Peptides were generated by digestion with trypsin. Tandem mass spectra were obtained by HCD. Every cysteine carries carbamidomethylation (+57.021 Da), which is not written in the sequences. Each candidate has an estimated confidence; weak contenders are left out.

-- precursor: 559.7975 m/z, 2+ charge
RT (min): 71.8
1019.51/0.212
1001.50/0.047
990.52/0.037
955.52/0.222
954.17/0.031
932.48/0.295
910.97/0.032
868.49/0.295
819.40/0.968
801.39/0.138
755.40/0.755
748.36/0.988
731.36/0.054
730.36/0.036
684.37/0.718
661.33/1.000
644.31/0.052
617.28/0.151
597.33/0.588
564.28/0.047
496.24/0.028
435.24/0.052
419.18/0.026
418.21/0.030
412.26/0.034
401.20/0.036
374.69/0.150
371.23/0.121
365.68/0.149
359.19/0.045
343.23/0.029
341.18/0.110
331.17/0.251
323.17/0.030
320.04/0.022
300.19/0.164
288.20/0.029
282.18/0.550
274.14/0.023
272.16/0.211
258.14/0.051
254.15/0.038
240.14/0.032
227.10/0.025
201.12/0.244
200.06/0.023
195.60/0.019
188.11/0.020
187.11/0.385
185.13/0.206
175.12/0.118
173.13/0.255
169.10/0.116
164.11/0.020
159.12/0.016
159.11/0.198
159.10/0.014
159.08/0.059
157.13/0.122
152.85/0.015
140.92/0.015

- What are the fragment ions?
  - 175.12: y1 +R
- 288.20: y2 +I
- 435.24: y3 +M[Oxidation]
- 564.28: y4 +E
- 661.33: y5 +P
- 331.17: y5 2+
- 748.36: y6 +S
- 374.69: y6 2+
- 819.40: y7 +A
- 932.48: y8 +L
- 1019.51: y9 +S
- 187.11: b2 +VS
- 300.19: b3 +L
- 418.21: y3-NH3
- 597.33: y5-CH4SO
- 644.31: y5-NH3
- 684.37: y6-CH4SO
- 730.36: y6-H2O
- 365.68: y6-H2O 2+
- 755.40: y7-CH4SO
- 801.39: y7-H2O
- 401.20: y7-H2O 2+
- 868.49: y8-CH4SO
- 955.52: y9-CH4SO
- 1001.50: y9-H2O
- 169.10: b2-H2O
- 282.18: b3-H2O
- 159.11: a2
- 157.13: internal LA-CO
- 159.08: internal AS
- 173.13: internal SL-CO
- 185.13: internal LA
- 201.12: internal SL
- 227.10: internal PE
- 254.15: internal SLA-H2O
- 272.16: internal SLA
- 359.19: internal SLAS

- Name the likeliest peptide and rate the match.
  VSLASPEM[Oxidation]IR
Match confidence: very strong

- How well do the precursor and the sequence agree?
  Theoretical m/z 559.7973; mass error +0.3 ppm.

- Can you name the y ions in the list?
  y1, y2, y3, y4, y5, y6, y7, y8 and y9.

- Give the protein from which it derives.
  DNA-directed RNA polymerase subunit beta' (rpoC, Q6MJ10, Bdellovibrio bacteriovorus), residues 22 to 31.